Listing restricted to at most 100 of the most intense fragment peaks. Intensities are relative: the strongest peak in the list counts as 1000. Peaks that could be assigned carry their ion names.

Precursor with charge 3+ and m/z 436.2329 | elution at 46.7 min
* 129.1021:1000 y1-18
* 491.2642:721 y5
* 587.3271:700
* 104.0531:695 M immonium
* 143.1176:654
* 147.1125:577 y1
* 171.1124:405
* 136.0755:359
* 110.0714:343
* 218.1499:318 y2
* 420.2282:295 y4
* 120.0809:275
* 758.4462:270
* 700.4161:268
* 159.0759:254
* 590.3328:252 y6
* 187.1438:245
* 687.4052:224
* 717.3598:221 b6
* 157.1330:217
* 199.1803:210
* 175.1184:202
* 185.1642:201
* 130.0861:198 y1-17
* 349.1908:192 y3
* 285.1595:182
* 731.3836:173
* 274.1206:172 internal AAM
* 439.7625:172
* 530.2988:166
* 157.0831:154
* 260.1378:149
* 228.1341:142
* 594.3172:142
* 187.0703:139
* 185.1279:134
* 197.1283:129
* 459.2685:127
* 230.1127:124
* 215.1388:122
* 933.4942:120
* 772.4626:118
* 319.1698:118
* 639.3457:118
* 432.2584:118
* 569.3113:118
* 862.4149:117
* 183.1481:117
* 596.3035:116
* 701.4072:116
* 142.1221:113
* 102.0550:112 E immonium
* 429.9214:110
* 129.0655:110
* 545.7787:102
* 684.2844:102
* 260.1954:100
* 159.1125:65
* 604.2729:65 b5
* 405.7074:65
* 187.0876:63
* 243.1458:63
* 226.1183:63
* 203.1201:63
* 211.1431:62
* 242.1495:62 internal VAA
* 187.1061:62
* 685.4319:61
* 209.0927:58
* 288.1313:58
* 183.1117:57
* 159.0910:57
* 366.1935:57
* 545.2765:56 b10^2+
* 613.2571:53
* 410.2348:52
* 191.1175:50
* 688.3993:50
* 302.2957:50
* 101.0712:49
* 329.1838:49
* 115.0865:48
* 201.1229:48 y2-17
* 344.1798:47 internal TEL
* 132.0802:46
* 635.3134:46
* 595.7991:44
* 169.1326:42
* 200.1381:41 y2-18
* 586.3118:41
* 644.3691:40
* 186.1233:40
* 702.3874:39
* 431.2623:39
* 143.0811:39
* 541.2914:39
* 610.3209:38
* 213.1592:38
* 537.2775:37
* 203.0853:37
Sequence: MNKTELVAAMAK [near certain]
Calculated mass: 1305.6785 Da | Cleavages seen: 7 of 11 | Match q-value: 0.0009 | Observed mass: 1305.677 Da

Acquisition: enzyme=trypsin.